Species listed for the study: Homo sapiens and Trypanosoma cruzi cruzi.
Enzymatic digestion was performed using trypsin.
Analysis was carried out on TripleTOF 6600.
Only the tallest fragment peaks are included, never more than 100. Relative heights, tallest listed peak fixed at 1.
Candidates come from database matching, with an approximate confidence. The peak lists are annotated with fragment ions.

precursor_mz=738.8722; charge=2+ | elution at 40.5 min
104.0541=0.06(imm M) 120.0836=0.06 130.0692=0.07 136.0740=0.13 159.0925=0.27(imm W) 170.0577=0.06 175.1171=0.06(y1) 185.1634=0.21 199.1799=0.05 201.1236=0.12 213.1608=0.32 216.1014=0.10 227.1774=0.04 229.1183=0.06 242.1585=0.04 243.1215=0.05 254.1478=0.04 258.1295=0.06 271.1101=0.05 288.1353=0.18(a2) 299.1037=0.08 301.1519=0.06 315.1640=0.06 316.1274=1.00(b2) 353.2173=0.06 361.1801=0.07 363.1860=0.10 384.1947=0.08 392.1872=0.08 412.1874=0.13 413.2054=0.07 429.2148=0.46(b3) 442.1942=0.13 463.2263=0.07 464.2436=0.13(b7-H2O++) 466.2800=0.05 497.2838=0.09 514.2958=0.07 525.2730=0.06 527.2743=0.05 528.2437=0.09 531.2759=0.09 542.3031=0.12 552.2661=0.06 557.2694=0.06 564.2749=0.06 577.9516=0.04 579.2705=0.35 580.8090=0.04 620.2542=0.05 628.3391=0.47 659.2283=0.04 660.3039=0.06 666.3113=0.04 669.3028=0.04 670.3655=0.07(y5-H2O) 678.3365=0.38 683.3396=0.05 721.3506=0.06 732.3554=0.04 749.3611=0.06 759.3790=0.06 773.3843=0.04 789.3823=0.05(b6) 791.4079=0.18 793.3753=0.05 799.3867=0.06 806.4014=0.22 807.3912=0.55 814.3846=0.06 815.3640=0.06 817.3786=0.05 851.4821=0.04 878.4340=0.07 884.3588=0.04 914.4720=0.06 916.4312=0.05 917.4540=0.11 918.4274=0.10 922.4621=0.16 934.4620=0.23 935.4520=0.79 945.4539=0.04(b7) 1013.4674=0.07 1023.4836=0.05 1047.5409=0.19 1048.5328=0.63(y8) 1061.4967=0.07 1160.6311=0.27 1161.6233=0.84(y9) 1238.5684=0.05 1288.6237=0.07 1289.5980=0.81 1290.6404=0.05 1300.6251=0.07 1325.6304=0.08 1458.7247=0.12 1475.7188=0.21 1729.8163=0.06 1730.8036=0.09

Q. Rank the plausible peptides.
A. EWLGRM[Oxidation]REEVR, 0.90

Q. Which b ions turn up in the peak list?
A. b2, b3, b6 and b7.

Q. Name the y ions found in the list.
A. y1, y8 and y9.

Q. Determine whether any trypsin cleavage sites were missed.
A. Uncut after R5 and R7; total 2.